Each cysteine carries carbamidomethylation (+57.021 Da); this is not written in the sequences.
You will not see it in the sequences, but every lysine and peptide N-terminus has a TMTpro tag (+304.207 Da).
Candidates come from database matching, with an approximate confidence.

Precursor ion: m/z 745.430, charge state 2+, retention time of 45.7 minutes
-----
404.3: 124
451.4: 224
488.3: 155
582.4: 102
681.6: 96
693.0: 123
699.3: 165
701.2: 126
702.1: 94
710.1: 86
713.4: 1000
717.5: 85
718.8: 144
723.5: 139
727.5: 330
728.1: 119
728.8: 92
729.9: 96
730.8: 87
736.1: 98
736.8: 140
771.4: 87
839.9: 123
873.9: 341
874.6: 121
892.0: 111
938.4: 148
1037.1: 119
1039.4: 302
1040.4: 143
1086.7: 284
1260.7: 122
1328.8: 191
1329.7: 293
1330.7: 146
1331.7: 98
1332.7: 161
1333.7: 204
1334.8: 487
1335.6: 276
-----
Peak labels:
451.4,y_1
699.3,y_3
1086.7,y_7
404.3,b_1
938.4,b_6
1039.4,b_7
1040.4,b_7 isotope
Top hit: VSNGEFTK (confidence 95%)
Source protein: Sterol-C5-desaturase (Fungal ERG3, delta-5-desaturase) homolog (S. cerevisae) (Sc5d, Q8R1S3)

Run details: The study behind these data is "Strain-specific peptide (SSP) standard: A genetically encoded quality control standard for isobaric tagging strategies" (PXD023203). Organism: Mus musculus. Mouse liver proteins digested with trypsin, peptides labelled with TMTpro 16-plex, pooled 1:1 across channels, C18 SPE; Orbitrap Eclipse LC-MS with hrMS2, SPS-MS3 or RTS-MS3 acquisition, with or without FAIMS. Conditions of this sample: material: liver; mixed channels: liver from 8 mouse strains (129S1/SvImJ, A/J, C57BL/6J, CAST/EiJ, NOD/ShiLtJ, NZO/HlLtJ, PWK/PhJ, WSB/EiJ). Cleaved with trypsin. MS2 spectra: CID, acquired on Orbitrap Eclipse. Low-resolution MS/MS; allow 0.5 m/z on fragment masses.